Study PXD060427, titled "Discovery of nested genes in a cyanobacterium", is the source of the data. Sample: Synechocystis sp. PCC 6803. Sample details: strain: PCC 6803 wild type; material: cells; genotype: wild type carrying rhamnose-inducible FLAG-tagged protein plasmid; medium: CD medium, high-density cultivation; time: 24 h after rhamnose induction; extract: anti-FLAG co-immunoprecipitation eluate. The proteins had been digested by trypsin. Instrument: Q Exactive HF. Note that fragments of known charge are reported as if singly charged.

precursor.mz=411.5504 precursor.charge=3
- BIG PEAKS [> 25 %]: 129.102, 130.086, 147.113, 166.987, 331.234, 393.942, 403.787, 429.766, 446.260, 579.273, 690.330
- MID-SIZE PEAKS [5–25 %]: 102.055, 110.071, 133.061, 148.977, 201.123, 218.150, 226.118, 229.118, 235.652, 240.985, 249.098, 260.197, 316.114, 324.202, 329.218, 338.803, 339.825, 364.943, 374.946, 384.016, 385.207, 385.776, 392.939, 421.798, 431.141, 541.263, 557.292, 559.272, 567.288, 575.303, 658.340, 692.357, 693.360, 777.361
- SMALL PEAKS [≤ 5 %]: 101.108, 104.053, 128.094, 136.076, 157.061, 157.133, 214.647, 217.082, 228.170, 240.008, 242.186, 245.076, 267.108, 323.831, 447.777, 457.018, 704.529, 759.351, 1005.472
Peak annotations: 101.108 immonium K | 102.055 immonium E | 129.102 y1-H2O | 130.086 y1-NH3 | 147.113 y1 | 228.170 b2 | 242.186 y2-H2O | 260.197 y2 | 316.114 int EDA | 331.234 y3 | 431.141 int DEDA | 446.260 y4 | 557.292 y5-H2O | 567.288 y10++ | 575.303 y5 | 658.340 b6 | 690.330 y6 | 759.351 y7-H2O | 777.361 y7 | 1005.472 y9
ID: VKDLSDEDALK
Match confidence: confident
Modifications: none | Calculated monoisotopic mass: 1231.6296 Da | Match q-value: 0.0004 | Protein: Small ribosomal subunit protein uS13 (rpsM, P73299) | Protein positions: 45-55 | Species: Synechocystis sp.